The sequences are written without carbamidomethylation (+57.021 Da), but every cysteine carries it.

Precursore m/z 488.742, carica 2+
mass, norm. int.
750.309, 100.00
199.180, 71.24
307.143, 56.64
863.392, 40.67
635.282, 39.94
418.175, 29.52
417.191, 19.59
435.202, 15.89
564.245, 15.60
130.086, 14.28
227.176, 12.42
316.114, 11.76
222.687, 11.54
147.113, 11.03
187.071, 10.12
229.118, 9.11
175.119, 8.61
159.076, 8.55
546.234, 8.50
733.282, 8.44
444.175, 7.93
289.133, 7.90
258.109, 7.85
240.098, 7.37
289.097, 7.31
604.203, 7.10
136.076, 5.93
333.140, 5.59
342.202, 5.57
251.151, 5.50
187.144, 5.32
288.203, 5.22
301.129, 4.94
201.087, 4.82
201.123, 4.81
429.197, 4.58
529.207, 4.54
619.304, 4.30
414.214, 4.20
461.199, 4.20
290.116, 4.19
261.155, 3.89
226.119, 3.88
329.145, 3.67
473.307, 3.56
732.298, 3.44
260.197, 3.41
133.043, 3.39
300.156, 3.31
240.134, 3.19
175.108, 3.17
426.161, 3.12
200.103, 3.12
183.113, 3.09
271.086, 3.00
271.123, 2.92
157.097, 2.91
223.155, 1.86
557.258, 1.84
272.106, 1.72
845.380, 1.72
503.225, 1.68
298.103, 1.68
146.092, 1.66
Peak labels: 147.113 [y1], 307.143 [y2], 435.202 [y3], 564.245 [y4], 635.282 [y5], 750.309 [y6], 863.392 [y7], 227.176 [b2], 342.202 [b3], 130.086 [y1-NH3], 289.133 [y2-H2O], 290.116 [y2-NH3], 417.191 [y3-H2O], 418.175 [y3-NH3], 546.234 [y4-H2O], 732.298 [y6-H2O], 733.282 [y6-NH3], 845.380 [y7-H2O], 199.180 [a2], 159.076 [int. DA-CO], 187.071 [int. DA], 201.087 [int. AE], 201.123 [int. LD-CO], 229.118 [int. LD], 240.098 [int. EQ-H2O], 258.109 [int. EQ], 289.097 [int. QC], 298.103 [int. DAE-H2O], 300.156 [int. LDA], 316.114 [int. DAE], 329.145 [int. AEQ], 429.197 [int. LDAE], 444.175 [int. DAEQ], 133.043 [immonium C(cam)]
Top hit: ILDAEQCK
Conf.: secure
Elemental formula: C40H69N11O15S
Theoretical neutral mass: 975.4695 Da
Matched intensity: 82%
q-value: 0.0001
Taxon: Cajanus cajan
Order not shown by the fragments: none

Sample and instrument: Material from Cajanus cajan was analysed. The sample: material: leaf. Cleaved with trypsin. Acquisition instrument: Q Exactive HF.